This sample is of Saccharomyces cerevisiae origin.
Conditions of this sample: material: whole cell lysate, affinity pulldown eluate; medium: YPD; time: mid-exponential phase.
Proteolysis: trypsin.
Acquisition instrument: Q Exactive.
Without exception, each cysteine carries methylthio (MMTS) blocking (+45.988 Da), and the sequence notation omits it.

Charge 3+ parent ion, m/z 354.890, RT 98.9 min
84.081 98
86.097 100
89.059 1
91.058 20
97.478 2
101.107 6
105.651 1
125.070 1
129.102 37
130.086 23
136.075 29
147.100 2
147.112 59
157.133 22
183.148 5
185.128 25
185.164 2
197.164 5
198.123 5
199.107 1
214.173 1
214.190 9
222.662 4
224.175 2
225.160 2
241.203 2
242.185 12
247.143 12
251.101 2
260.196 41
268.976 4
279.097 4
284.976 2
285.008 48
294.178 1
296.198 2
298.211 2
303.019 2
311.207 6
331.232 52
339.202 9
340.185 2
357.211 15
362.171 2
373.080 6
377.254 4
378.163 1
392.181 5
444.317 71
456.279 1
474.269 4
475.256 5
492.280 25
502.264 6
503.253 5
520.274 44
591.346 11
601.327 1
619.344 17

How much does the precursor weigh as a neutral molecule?
In daltons, 1061.648, from (m/z − 1.00728) × 3.

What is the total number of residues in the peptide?
Its length is 9 residues.

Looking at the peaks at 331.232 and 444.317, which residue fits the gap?
The observed gap, 113.085, agrees with the residue mass of leucine or isoleucine (L/I), 113.084.

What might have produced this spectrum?
KLDYVLALK
Confidence: confident

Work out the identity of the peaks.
{"84.081": "imm K-NH3", "86.097": "imm L/I", "101.107": "a1", "129.102": "y1-H2O", "130.086": "y1-NH3", "136.075": "imm Y", "147.112": "y1", "157.133": "int. LA-CO", "185.128": "int. LA", "214.190": "a2", "222.662": "y4^2", "224.175": "b2-H2O", "225.160": "b2-NH3", "242.185": "b2", "251.101": "int. DY-CO", "260.196": "y2", "279.097": "int. DY", "298.211": "int. LAL", "331.232": "y3", "339.202": "b3-H2O", "340.185": "b3-NH3", "357.211": "b3", "378.163": "int. DYV", "392.181": "int. LDY", "444.317": "y4", "492.280": "a4", "502.264": "b4-H2O", "503.253": "b4-NH3", "520.274": "b4", "591.346": "a5", "601.327": "b5-H2O", "619.344": "b5"}

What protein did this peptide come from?
Small ribosomal subunit protein uS4A (RPS9A, O13516), residues 92 to 100 (other genes whose proteins hold it: 1).

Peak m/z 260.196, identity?
It is y2 at m/z 260.196: the last 2 residues (LK), charge 1+.

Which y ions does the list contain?
y1, y2, y3 and y4.